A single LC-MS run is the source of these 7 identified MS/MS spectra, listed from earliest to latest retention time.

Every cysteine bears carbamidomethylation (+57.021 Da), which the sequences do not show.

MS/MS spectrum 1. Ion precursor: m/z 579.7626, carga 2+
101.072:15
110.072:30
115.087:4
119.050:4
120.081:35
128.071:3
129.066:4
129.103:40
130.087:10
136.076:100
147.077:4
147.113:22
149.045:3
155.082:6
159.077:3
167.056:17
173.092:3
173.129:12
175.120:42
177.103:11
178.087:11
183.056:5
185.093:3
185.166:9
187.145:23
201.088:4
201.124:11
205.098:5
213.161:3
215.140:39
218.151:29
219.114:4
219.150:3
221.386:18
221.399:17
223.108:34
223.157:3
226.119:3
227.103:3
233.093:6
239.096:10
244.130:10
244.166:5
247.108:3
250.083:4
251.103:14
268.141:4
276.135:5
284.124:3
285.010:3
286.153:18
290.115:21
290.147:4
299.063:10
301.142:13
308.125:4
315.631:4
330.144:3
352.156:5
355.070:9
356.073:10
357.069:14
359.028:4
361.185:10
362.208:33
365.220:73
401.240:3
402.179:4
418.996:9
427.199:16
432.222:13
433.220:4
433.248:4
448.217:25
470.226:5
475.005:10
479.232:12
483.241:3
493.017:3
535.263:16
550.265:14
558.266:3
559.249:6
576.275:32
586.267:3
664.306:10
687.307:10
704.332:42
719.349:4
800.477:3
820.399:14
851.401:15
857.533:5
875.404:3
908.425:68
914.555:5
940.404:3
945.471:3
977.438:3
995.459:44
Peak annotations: {"y(1) +R": 175.120, "y(2) +D": 290.147, "y(3) +A": 361.185, "y(4) +S": 448.217, "y(5) +Q": 576.275, "y(6) +Q": 704.332, "y(7) +F": 851.401, "y(8) +G": 908.425, "y(9) +S": 995.459, "b(2) +YS": 251.103, "b(3) +G": 308.125, "y(5)-H2O": 558.266, "y(5)-NH3": 559.249, "y(6)-NH3": 687.307, "y(9)-H2O": 977.438, "b(2)-H2O": 233.093, "b(3)-H2O": 290.115, "a(2)": 223.108, "imm. Q": 101.072, "imm. F": 120.081, "imm. Y": 136.076}
Sequences that fit:
#1 YSGFQQSADR [high]
Modifications: none | Monoisotopic mass: 1157.5102 Da

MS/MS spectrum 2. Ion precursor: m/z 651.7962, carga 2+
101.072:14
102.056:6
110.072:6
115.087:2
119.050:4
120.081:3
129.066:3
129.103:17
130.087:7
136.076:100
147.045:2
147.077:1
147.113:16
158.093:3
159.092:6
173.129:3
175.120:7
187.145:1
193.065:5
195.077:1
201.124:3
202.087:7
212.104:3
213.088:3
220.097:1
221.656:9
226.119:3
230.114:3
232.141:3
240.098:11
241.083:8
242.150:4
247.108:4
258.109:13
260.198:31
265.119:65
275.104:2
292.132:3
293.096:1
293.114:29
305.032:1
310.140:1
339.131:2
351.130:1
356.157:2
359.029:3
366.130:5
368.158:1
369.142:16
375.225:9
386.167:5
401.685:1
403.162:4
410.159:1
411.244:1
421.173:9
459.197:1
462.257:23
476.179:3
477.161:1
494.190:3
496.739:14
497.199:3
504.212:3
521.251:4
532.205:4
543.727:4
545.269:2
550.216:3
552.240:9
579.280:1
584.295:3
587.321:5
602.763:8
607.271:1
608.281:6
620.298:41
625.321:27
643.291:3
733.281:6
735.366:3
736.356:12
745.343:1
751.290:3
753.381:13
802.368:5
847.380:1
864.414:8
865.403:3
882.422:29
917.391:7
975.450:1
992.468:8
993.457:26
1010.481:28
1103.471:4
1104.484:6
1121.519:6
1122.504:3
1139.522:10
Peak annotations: {"y(1) +K": 147.113, "y(2) +L": 260.198, "y(3) +D": 375.225, "y(4) +S": 462.257, "y(5) +Y": 625.321, "y(6) +Q": 753.381, "y(7) +E": 882.422, "y(8) +Q": 1010.481, "y(9) +E": 1139.522, "b(2) +YE": 293.114, "b(3) +Q": 421.173, "b(4) +E": 550.216, "y(1)-H2O": 129.103, "y(1)-NH3": 130.087, "y(6)-H2O": 735.366, "y(6)-NH3": 736.356, "y(7)-H2O": 864.414, "y(7)-NH3": 865.403, "y(8)-H2O": 992.468, "y(8)-NH3": 993.457, "y(8)-H2O^2+": 496.739, "y(9)-H2O": 1121.519, "y(9)-NH3": 1122.504, "b(2)-H2O": 275.104, "b(3)-H2O": 403.162, "b(4)-H2O": 532.205, "a(2)": 265.119, "prec-NH3^2+": 643.291, "int(EQ-CO)": 230.114, "int(EQ-H2O)": 240.098, "int(EQ)": 258.109, "int(QY)": 292.132, "int(YSD)": 366.130, "int(QEQ-H2O)": 368.158, "int(QEQ)": 386.167, "int(QYSD)": 494.190, "imm. Q": 101.072, "imm. E": 102.056, "imm. Y": 136.076}
Sequences that fit:
#1 YEQEQYSDLK [high]
Modifications: none | Monoisotopic mass: 1301.5776 Da

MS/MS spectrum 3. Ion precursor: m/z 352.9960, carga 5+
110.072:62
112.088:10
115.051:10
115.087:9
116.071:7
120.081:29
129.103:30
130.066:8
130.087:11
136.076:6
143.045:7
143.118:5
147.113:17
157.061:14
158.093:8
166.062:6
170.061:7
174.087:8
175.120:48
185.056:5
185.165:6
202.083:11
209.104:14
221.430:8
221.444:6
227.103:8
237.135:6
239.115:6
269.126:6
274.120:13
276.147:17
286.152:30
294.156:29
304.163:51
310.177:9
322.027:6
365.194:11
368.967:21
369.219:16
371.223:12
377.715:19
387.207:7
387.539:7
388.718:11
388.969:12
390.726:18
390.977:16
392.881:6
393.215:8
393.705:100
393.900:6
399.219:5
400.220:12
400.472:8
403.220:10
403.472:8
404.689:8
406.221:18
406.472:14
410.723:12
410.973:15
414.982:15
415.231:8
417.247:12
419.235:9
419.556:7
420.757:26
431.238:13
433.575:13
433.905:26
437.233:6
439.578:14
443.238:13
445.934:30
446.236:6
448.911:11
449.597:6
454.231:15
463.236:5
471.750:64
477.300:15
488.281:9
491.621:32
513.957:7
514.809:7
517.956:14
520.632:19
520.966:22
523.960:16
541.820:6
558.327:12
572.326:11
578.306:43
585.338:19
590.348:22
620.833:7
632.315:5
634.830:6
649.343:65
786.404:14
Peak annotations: {"y(1) +R": 175.120, "y(2) +E": 304.163, "y(3) +L": 417.247, "y(4) +A": 488.281, "y(5) +P": 585.338, "y(6)^2+ +R": 371.223, "y(7)^2+ +V": 420.757, "y(8)^2+ +L": 477.300, "y(9)^2+ +E": 541.820, "y(10)^2+ +P": 590.348, "y(10)^3+": 393.900, "y(11)^3+ +R": 445.934, "y(12)^3+ +H": 491.621, "y(13)^3+ +S": 520.632, "b(2) +SN": 202.083, "b(7)^2+": 404.689, "b(10)^3+ +LVR": 392.881, "b(12)^3+ +PA": 448.911, "y(1)-NH3": 158.093, "y(2)-H2O": 286.152, "y(3)-NH3": 400.220, "b(2)-NH3": 185.056, "a(2)": 174.087, "imm. H": 110.072, "imm. R-NH3": 112.088, "b(10)^3+ M+1": 393.215, "y(13)^3+ M+1": 520.966}
Sequences that fit:
#1 SNSHRPELVRPALER [high]
Modifications: none | Monoisotopic mass: 1759.9442 Da

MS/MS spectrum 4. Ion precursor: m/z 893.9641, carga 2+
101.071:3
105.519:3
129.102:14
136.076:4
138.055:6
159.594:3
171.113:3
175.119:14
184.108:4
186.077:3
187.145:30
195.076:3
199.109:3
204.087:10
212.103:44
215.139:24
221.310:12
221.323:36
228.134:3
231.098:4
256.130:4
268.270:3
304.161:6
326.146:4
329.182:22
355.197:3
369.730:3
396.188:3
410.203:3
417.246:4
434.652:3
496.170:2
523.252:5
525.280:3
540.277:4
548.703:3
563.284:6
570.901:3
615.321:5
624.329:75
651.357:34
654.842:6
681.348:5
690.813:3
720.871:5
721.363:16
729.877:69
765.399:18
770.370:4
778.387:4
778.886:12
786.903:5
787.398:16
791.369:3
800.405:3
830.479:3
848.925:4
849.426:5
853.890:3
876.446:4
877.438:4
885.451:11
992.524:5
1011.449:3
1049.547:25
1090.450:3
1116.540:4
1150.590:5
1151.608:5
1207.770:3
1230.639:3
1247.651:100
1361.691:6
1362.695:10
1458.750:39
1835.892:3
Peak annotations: {"y(1) +R": 175.119, "y(2) +E": 304.161, "y(3) +I": 417.246, "y(5) +PH": 651.357, "y(6) +N": 765.399, "y(8) +VQ": 992.524, "y(9) +G": 1049.547, "y(9)^2+": 525.280, "y(10) +T": 1150.590, "y(11) +P": 1247.651, "y(11)^2+": 624.329, "y(12) +N": 1361.691, "y(12)^2+": 681.348, "y(13) +P": 1458.750, "y(13)^2+": 729.877, "y(14)^2+ +N": 786.903, "b(2) +TL": 215.139, "b(3) +N": 329.182, "b(5) +PN": 540.277, "y(11)-H2O^2+": 615.321, "y(13)-H2O^2+": 720.871, "b(5)-NH3": 523.252, "b(9)-NH3": 877.438, "a(2)": 187.145, "prec-NH3^2+": 885.451, "int(PT-CO)": 171.113, "int(NP-CO)": 184.108, "int(PT)": 199.109, "int(NP)": 212.103, "int(LN)": 228.134, "int(PTG)": 256.130, "int(NPN)": 326.146, "int(PTGV)": 355.197, "int(PNPT)": 410.203, "imm. Q": 101.071}
Sequences that fit:
#1 TLNPNPTGVQNPHIER [high]
Modifications: none | Monoisotopic mass: 1785.9122 Da

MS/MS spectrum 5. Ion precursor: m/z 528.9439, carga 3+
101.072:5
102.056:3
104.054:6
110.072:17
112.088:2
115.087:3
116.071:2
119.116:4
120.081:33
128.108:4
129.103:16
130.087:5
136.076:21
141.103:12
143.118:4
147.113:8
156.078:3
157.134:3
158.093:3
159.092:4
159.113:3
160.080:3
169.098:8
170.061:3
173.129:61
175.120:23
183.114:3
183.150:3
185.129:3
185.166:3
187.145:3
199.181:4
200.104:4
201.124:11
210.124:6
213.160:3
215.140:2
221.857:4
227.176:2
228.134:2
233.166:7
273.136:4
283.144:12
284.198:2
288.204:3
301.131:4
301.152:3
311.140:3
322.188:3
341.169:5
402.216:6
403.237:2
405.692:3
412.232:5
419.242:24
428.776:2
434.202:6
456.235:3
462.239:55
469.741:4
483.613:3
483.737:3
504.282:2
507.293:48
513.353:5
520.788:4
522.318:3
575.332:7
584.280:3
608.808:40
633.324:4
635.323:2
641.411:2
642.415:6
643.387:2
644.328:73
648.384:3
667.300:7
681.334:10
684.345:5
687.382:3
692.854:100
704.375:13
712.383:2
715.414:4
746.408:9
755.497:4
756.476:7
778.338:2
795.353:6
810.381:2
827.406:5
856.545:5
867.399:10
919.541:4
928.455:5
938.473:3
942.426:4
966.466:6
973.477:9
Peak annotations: {"y(1) +R": 175.120, "y(2) +F": 322.188, "y(3) +P": 419.242, "y(3)^2+": 210.124, "y(5) +GV": 575.332, "y(6) +E": 704.375, "y(9) +PGD": 973.477, "y(11)^2+ +SR": 608.808, "y(12)^2+ +A": 644.328, "y(13)^2+ +P": 692.854, "y(13)^3+": 462.239, "b(2) +SI": 201.124, "y(1)-NH3": 158.093, "y(3)-NH3": 402.216, "y(12)-H2O^2+": 635.323, "y(13)-NH3^2+": 684.345, "b(2)-H2O": 183.114, "a(2)": 173.129, "int(PA-CO)": 141.103, "int(PA)": 169.098, "int(PASR)": 412.232, "imm. E": 102.056, "imm. R-NH3": 112.088, "imm. F": 120.081}
Sequences that fit:
#1 SIPASRPGDEGVPFR [high]
Modifications: none | Monoisotopic mass: 1583.8056 Da

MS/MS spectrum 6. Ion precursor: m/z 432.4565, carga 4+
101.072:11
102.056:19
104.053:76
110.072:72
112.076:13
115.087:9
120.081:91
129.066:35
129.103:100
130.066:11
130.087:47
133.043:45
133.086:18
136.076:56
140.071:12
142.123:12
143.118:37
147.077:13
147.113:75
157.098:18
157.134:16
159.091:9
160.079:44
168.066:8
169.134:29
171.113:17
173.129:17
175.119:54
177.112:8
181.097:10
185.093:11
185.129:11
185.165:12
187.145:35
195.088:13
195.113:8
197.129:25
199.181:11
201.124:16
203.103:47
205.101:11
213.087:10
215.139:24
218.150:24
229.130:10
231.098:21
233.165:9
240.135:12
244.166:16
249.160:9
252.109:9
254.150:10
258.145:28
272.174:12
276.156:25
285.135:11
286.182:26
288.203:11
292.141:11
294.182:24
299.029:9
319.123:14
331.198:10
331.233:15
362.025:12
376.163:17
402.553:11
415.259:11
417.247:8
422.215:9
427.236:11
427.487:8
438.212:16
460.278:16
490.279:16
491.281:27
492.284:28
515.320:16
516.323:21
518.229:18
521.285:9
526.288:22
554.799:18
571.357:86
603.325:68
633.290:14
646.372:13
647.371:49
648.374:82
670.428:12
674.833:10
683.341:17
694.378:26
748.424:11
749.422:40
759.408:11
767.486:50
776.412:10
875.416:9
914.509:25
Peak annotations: {"y(1) +K": 147.113, "y(2) +A": 218.150, "y(3) +L": 331.233, "y(4) +E": 460.278, "y(8)": 914.509, "y(9)^2+ +H": 526.288, "y(10)^2+ +G": 554.799, "y(11)^2+ +P": 603.325, "y(11)^3+": 402.553, "y(12)^2+ +C": 683.341, "y(1)-H2O": 129.103, "y(1)-NH3": 130.087, "y(2)-NH3": 201.124, "y(12)-NH3^2+": 674.833, "a(2)": 205.101, "int(PGH)": 292.141, "int(PGHFGH)": 633.290, "imm. E": 102.056, "imm. M": 104.053, "imm. H": 110.072, "imm. F": 120.081, "imm. C(cam)": 133.043}
Sequences that fit:
#1 MTECPGHFGHIELAK [high]
Modifications: only the fixed ones | Monoisotopic mass: 1725.7967 Da

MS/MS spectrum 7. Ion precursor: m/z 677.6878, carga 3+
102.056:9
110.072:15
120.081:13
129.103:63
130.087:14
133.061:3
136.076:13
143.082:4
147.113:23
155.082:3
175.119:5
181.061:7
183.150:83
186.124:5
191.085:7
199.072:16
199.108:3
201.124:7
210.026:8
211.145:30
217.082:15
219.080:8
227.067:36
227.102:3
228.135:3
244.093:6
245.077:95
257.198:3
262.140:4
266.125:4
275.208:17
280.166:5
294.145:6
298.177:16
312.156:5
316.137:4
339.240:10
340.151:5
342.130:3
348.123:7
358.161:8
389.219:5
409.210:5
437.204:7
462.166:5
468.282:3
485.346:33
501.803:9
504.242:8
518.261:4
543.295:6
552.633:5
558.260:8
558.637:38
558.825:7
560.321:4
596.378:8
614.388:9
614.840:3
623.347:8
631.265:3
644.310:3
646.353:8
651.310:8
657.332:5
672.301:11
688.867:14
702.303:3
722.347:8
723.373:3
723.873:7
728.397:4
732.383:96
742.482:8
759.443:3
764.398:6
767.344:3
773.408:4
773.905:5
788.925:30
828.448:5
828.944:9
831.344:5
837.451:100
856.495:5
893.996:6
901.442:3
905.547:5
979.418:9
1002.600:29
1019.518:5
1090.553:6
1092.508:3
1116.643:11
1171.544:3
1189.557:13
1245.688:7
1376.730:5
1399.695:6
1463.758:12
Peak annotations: {"y(1) +K": 147.113, "y(2) +K": 275.208, "y(4) +PL": 485.346, "y(5) +E": 614.388, "y(6) +K": 742.482, "y(7) +Y": 905.547, "y(8) +P": 1002.600, "y(8)^2+": 501.803, "y(9) +N": 1116.643, "y(9)^2+": 558.825, "y(10) +E": 1245.688, "y(10)^2+": 623.347, "y(11) +M": 1376.730, "y(11)^2+": 688.867, "y(12) +S": 1463.758, "y(12)^2+": 732.383, "y(13)^2+ +I": 788.925, "y(14)^2+ +P": 837.451, "y(14)^3+": 558.637, "y(15)^2+ +L": 893.996, "b(2) +ED": 245.077, "b(3) +L": 358.161, "y(1)-H2O": 129.103, "y(1)-NH3": 130.087, "y(2)-H2O": 257.198, "y(5)-H2O": 596.378, "y(12)-H2O^2+": 723.373, "y(12)-NH3^2+": 723.873, "y(14)-H2O^2+": 828.448, "y(14)-NH3^2+": 828.944, "b(2)-H2O": 227.067, "b(3)-H2O": 340.151, "b(4)-H2O": 437.204, "a(1)": 102.056, "a(2)": 217.082, "int(LP-CO)": 183.150, "int(SM-CO)": 191.085, "int(EP-CO)": 199.108, "int(IS)": 201.124, "int(LP)": 211.145, "int(SM)": 219.080, "int(EP)": 227.102, "int(EN)": 244.093, "int(PIS-H2O)": 280.166, "int(PIS)": 298.177, "int(PLK)": 339.240, "int(SME)": 348.123, "int(PYK)": 389.219, "int(SMEN)": 462.166, "int(KEPL)": 468.282, "int(PYKE)": 518.261, "int(PISME)": 558.260, "int(PISMEN)": 672.301, "int(PYKEPL)": 728.397, "imm. Y": 136.076}
Sequences that fit:
#1 EDLPISMENPYKEPLKK [high]
Modifications: none | Monoisotopic mass: 2030.0394 Da

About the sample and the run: The material is from Homo sapiens. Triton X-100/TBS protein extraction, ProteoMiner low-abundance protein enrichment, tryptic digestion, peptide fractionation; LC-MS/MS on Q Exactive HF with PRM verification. Sample details: material: bladder tissue; method: LC-MS/MS, Q Exactive HF. The peptide ions were fragmented by HCD.